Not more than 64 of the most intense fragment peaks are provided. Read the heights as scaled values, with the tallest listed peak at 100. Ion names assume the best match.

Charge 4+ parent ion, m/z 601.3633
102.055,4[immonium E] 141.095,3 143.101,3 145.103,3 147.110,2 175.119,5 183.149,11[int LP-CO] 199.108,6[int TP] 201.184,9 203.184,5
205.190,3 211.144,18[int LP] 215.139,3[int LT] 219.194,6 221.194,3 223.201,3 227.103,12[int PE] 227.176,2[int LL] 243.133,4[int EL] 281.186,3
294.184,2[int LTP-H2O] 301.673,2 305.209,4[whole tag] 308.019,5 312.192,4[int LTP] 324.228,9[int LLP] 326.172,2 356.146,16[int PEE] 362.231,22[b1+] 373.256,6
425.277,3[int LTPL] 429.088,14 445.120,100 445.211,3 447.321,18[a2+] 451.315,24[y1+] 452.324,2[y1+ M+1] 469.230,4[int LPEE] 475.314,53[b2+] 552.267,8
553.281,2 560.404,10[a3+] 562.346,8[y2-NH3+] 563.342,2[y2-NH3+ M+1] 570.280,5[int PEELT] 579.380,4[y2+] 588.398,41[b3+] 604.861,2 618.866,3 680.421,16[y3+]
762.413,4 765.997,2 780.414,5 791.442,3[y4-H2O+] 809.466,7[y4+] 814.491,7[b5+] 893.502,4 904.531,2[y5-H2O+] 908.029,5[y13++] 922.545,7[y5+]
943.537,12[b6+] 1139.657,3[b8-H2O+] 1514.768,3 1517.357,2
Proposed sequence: [+304.2054]-GLLPEELTPLILETQK[+304.2054] - very strong, 99%
Mods: an iTRAQ 8-plex tag on the N-terminus and an iTRAQ 8-plex tag on K16; Monoisotopic mass: 2401.4293 Da; Bonds covered: 10 of 15; Protein: Electron transfer flavoprotein subunit alpha, mitochondrial (Etfa, P13803); Residues: 86-101; Order not fixed by the main ion series: P4-E5, L7-I11

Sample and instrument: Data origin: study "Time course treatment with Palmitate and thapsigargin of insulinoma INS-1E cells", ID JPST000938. The sample material stems from Rattus rattus. Sample details: material: INS-1E insulinoma cells; strain: INS-1E. Digestion protease: trypsin. The instrument was LTQ Orbitrap Velos, and the fragmentation method was HCD.